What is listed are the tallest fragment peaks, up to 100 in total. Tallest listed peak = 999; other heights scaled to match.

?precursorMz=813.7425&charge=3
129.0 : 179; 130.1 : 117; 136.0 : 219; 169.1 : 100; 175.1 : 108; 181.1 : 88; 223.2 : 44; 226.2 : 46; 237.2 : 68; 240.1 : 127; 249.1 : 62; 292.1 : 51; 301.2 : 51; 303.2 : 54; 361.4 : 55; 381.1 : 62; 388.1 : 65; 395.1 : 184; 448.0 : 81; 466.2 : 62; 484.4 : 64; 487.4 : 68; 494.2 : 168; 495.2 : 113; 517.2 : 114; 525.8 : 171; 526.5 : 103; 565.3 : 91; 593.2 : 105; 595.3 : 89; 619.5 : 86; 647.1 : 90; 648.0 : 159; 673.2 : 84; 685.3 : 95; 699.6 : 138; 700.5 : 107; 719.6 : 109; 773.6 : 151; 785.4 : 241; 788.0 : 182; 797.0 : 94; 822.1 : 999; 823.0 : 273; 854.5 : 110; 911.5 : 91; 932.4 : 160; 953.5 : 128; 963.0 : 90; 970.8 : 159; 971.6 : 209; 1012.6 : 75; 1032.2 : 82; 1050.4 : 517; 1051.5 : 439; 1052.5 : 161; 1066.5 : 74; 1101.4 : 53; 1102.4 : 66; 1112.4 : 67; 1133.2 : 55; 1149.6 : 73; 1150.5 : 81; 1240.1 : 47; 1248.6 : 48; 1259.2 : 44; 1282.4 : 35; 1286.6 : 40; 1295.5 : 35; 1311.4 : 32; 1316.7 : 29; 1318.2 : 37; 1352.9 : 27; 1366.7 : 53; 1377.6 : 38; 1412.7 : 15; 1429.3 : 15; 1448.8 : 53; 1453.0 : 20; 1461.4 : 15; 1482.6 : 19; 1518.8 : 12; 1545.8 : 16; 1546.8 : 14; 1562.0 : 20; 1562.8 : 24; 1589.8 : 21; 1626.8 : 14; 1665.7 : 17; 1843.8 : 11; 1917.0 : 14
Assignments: 175.1 = y_1, 223.2 = y_4 2+, 854.5 = y_8, 953.5 = y_9, 1050.4 = y_10, 525.8 = y_10 2+, 1149.6 = y_11, 1248.6 = y_12, 1377.6 = y_13, 1448.8 = y_14, 1545.8 = y_15, 773.6 = y_15 2+, 822.1 = y_16 2+, 448.0 = b_8 2+, 1133.2 = b_22 2+, 565.3 = y_5-NH3, 136.0 = Imm-Y, 1051.5 = y_10 13C, 1546.8 = y_15 13C
First choice: ISYQSSMPPAEVVPVTNGHNGVR
P(correct): 0.99
Elemental formula: C105H167N31O34S
Error: +1.8 ppm
Bonds covered: 11 of 22
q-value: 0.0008
Species: Xenopus laevis
Precursor neutral mass: 2438.206 Da
Residues whose order the peaks leave open: I1-M7, T16-H19, N20-V22

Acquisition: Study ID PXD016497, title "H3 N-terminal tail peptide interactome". Origin (species): Xenopus laevis. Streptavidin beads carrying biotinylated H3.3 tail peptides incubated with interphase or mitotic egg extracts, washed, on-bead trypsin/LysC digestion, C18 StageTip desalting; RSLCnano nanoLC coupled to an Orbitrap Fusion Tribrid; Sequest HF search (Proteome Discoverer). Sample details: material: egg extract; extract: biotinylated H3.3 N-terminal tail peptide pull-down, streptavidin beads. The protein sample was treated with trypsin for digestion. Fragmentation was done with HCD. The fragment scans are low resolution (about ±0.5 m/z).